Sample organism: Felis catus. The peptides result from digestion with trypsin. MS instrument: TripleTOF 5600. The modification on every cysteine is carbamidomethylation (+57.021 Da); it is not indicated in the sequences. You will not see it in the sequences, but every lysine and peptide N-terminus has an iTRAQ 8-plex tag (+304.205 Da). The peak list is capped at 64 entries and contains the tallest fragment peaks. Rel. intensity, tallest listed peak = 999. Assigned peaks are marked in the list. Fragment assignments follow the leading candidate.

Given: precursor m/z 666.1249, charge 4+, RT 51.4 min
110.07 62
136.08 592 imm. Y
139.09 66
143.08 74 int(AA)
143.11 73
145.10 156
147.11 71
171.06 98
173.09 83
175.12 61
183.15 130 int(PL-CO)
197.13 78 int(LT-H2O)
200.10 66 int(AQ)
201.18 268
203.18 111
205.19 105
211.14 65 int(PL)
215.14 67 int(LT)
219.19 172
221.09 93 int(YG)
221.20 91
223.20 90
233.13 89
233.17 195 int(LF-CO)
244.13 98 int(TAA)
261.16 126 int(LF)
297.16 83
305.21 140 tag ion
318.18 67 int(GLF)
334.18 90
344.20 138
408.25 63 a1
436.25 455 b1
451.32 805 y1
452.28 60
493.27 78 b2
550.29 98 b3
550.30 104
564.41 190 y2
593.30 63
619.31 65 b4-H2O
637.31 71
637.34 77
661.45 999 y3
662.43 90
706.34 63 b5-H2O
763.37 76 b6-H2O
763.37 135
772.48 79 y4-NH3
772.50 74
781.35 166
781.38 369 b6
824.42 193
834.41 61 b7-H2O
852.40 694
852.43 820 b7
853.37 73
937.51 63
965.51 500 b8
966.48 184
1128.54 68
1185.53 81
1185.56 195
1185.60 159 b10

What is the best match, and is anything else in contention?
MGGSSGALYGLFLTAAAQPLK [0.99]

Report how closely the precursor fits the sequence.
A theoretical m/z of 666.1278 puts the error at -4.4 ppm.

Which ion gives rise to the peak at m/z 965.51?
m/z 965.51 is assigned as b8, that is, the first 8 residues (MGGSSGAL), charge 1+.

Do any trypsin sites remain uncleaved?
There are none.